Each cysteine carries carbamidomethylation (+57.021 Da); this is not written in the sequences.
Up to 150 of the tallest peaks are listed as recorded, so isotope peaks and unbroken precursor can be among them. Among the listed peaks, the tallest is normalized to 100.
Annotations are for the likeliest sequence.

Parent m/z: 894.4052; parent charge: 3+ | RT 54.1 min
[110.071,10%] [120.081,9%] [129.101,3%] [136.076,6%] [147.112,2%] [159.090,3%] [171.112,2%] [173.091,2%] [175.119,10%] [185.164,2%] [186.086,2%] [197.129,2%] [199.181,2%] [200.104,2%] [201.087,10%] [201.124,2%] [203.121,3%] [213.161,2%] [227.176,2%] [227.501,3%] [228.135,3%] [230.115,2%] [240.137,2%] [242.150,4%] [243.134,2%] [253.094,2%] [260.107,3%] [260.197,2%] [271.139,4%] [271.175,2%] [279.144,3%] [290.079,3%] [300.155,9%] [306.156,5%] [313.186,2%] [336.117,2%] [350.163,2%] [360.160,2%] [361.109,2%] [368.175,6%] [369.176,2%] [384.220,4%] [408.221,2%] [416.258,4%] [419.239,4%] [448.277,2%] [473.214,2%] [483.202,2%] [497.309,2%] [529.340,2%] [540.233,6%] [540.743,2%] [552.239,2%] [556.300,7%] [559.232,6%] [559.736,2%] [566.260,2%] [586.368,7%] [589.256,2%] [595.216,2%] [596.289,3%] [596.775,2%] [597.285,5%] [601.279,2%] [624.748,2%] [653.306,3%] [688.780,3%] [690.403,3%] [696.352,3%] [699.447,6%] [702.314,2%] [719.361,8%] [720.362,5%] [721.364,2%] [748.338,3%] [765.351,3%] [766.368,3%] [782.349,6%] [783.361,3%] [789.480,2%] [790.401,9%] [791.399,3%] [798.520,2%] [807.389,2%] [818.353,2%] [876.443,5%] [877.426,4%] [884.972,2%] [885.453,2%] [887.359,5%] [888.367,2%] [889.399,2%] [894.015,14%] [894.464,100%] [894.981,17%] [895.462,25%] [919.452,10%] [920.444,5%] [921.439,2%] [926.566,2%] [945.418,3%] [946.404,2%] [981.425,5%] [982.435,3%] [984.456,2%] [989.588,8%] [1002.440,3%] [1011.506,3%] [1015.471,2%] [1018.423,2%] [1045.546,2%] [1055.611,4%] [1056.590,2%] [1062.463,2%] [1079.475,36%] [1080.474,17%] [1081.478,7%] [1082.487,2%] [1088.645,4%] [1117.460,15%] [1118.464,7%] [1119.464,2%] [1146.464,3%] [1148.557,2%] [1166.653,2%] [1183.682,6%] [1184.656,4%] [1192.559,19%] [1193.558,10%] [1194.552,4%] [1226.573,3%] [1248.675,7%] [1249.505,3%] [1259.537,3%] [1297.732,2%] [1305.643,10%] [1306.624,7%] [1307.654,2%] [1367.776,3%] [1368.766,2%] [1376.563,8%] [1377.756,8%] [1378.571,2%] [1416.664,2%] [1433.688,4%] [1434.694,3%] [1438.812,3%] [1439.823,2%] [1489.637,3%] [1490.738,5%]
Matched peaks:
mz,ion
175.119,y1 +R
306.156,y2 +M
419.239,y3 +L
556.300,y4 +H
719.361,y5 +Y
790.401,y6 +A
919.452,y7 +E
1079.475,y8 +C
1192.559,y9 +I
596.775,y9(2+)
1305.643,y10 +L
1433.688,y11 +Q
368.175,b3 +MVH
483.202,b4 +N(+0.98)
540.233,b5 +G
653.306,b6 +I
782.349,b7 +E
945.418,b8 +Y
473.214,b8(2+)
1002.440,b9 +G
1117.460,b10 +D
559.232,b10(2+)
624.748,b11(2+) +M
1376.563,b12 +Q
688.780,b12(2+)
1489.637,b13 +L
946.404,b16(2+) +ICE
1062.463,y8-NH3
1416.664,y11-NH3
350.163,b3-H2O
203.121,a2
171.112,internal GI
173.091,internal EA-CO
199.181,internal LI-CO
201.087,internal EA
227.176,internal LI
242.150,internal QL
243.134,internal IE
253.094,internal HN(+0.98)
260.107,internal MQ
290.079,internal CE
300.155,internal GIE
336.117,internal YGD
110.071,H immonium
136.076,Y immonium
369.176,b3 13C
559.736,b10(2+) 13C
720.362,y5 13C
721.364,y5 13C2
791.399,y6 13C
1080.474,y8 13C
1081.478,y8 13C2
1082.487,y8 13C3
1118.464,b10 13C
1119.464,b10 13C2
1193.558,y9 13C
1194.552,y9 13C2
1434.694,y11 13C
Best hit: MVHN(+0.98)GIEYGDMQLICEAYHLMR
Confidence in the match: probable, 95%
Chemical formula: C115H177N31O35S4
Error: +1.2 ppm
Bonds covered: 19 of 21
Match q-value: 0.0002
Source protein: 6-phosphogluconate dehydrogenase, decarboxylating (PGD, A0A3S5ZPM3)
Location: 261-282
Species: Bos taurus
Stretches of unproven order: M1-H3

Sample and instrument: The sample comes from Bos taurus. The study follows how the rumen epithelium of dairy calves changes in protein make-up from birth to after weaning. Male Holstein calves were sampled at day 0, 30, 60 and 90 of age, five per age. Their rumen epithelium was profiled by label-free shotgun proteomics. The protease used was trypsin. Setup: Q Exactive HF, HCD.